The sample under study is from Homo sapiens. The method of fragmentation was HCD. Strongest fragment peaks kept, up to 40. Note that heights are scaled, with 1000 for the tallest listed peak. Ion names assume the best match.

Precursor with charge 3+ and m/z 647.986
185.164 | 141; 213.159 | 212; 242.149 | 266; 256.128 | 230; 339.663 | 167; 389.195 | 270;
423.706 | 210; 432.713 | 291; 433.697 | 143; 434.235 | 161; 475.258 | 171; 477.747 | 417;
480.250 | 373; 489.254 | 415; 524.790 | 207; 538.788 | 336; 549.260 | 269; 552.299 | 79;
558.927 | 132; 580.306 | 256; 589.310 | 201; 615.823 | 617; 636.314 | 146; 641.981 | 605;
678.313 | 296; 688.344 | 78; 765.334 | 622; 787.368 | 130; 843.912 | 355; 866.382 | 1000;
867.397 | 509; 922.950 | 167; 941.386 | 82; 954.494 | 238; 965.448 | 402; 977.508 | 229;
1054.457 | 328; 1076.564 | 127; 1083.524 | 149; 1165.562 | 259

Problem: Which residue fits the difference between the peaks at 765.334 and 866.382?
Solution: A gap of 101.048 fits threonine (T), residue mass 101.048.

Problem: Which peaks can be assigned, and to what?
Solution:
* 434.24 = y4+
* 549.26 = y5+ +D
* 765.33 = y7+ +SE
* 866.38 = y8+ +T
* 433.70 = y8++
* 965.45 = y9+ +V
* 1165.56 = y11+ +SI
* 843.91 = y16++
* 922.95 = y18++ +GT
* 256.13 = b3+ +PGT
* 678.31 = b7+
* 339.66 = b7++
* 389.20 = b8++ +V
* 432.71 = b9++ +S
* 977.51 = b10+ +I
* 489.25 = b10++
* 1076.56 = b11+ +V
* 538.79 = b11++
* 589.31 = b12++ +T
* 423.71 = b9-H2O++
* 480.25 = b10-H2O++
* 580.31 = b12-H2O++
* 688.34 = b14-H2O++
* 641.98 = precursor-H2O+++
* 185.16 = internal IV-CO
* 213.16 = internal IV

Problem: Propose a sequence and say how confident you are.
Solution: PGTPTSHVSIVTSEDGTTR - 0.99

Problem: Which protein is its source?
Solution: Splicing regulator ARVCF (ARVCF, O00192), residues 100 to 118.